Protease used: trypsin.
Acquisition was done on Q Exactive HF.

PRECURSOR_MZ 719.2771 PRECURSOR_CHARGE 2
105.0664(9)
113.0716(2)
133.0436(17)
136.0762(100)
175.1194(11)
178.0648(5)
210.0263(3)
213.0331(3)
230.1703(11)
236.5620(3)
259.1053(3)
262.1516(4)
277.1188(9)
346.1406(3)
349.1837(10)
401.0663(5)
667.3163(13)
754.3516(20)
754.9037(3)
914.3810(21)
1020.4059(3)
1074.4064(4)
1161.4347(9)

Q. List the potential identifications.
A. (ac)-AYSC(cam)C(cam)SGNFSSR (confidence 90%)

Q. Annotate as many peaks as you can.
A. 136.0762 immonium Y; 914.3810 y8; 754.3516 y7; 133.0436 immonium C(cam); 667.3163 y6; 175.1194 y1; 349.1837 y3; 1161.4347 y10; 277.1188 b2; 1074.4064 y9; 262.1516 y2; 346.1406 b3-H2O; 259.1053 b2-H2O

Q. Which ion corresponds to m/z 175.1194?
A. The peak at m/z 175.1194 is the ion y1, which here means the last residue (R), charge 1+.